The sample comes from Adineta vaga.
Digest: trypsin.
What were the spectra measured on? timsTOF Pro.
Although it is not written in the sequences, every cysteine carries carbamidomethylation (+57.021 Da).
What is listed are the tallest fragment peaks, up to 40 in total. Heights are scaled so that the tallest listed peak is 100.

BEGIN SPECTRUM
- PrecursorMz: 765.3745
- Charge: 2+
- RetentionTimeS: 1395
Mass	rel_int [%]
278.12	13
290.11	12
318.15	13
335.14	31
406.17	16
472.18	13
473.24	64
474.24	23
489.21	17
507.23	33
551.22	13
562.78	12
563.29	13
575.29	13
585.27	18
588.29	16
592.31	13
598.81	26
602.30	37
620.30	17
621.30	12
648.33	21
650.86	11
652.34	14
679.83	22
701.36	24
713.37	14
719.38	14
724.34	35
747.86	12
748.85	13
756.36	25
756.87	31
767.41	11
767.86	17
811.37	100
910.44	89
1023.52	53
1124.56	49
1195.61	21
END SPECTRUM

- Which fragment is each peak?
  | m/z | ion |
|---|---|
| 473.24 | y5 |
| 724.34 | y7 |
| 811.37 | y8 |
| 910.44 | y9 |
| 1023.52 | y10 |
| 1124.56 | y11 |
| 562.78 | y11^2 |
| 1195.61 | y12 |
| 679.83 | y13^2 |
| 335.14 | b3 |
| 406.17 | b4 |
| 507.23 | b5 |
| 620.30 | b6 |
| 719.38 | b7 |
| 489.21 | b5-H2O |
| 602.30 | b6-H2O |
| 701.36 | b7-H2O |
| 592.31 | a6 |
| 756.36 | precursor-H2O^2 |
| 756.87 | precursor-NH3^2 |

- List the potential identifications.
  GNYATIVSHNPDGGK 0.99

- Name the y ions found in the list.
  y5, y7, y8, y9, y10, y11, y12 and y13.

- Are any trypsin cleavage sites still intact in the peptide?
  No site was missed.